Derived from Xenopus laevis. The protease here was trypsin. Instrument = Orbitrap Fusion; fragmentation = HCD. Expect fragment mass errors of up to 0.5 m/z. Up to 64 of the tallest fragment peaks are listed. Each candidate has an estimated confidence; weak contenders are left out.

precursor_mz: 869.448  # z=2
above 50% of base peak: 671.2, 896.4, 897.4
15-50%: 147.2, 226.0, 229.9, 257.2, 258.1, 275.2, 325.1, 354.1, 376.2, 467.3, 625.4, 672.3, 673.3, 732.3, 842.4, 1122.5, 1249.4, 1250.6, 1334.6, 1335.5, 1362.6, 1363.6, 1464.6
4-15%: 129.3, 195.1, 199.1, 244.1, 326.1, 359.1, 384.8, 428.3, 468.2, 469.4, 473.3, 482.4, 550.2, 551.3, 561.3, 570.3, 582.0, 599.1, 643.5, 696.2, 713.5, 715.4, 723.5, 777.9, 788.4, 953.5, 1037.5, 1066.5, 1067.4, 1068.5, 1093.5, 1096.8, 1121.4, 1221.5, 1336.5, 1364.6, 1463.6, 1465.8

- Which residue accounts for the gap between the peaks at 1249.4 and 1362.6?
  Delta = 113.2; match: leucine or isoleucine (L/I) (residue mass 113.1).

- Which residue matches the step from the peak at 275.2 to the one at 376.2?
  Subtraction gives 101.0, which matches the residue mass of threonine (T) (101.0).

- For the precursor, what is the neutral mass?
  1736.881 Da, found by subtracting 1.00728 from the m/z and multiplying the difference by 2.

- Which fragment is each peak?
  147.2 is y1 +Q; 275.2 is y2 +Q; 376.2 is y3 +T; 842.4 is y7; 1067.4 is y9 +PQ; 428.3 is b4; 671.2 is b7 +GGE; 384.8 is b8++ +P; 896.4 is b9 +Q; 1121.4 is b11 +PQ; 561.3 is b11++; 1249.4 is b12 +Q; 625.4 is b12++; 1362.6 is b13 +I; 1463.6 is b14 +T; 257.2 is y2-H2O; 359.1 is y3-NH3; 953.5 is y8-NH3; 467.3 is b5-H2O; 244.1 is a3; 1093.5 is a11; 672.3 is b7 isotope; 897.4 is b9 isotope; 1363.6 is b13 isotope

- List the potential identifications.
  LASRGGEPQPQQITQQ
How sure: 0.99

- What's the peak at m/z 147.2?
  Ion y1 is the peak at m/z 147.2: the last residue (Q), charge 1+.

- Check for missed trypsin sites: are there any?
  Yes; the enzyme missed 1, after R4.

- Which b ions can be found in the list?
  b4, b7, b8, b9, b11, b12, b13 and b14.